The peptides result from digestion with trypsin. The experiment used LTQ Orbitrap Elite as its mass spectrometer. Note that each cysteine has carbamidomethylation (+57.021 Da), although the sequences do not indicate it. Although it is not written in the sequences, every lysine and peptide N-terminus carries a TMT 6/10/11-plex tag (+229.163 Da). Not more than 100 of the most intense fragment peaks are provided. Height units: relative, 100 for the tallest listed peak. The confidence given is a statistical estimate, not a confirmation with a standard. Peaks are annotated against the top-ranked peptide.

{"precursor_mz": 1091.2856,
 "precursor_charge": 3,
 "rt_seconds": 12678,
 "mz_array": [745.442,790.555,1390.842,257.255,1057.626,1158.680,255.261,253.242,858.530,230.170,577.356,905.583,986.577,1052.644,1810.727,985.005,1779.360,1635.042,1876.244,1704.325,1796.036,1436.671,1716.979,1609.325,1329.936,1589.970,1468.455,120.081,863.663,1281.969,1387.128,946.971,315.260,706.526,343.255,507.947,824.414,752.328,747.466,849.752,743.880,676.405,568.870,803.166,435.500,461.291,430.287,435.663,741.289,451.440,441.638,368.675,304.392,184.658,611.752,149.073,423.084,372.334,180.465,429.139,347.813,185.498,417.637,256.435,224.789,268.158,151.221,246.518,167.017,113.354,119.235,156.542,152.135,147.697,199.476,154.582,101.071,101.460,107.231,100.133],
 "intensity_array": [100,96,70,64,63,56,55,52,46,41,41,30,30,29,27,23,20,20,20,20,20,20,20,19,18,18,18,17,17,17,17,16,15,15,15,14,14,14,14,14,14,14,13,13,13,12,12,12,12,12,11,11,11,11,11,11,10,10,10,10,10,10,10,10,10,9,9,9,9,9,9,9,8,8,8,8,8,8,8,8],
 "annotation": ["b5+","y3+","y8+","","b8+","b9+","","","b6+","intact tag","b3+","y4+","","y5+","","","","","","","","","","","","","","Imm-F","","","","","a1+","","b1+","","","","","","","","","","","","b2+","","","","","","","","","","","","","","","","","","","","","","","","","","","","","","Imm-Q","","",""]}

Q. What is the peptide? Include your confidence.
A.
1. ISFPAIQATPSFSSAFPQIFN(deam)GKK	99%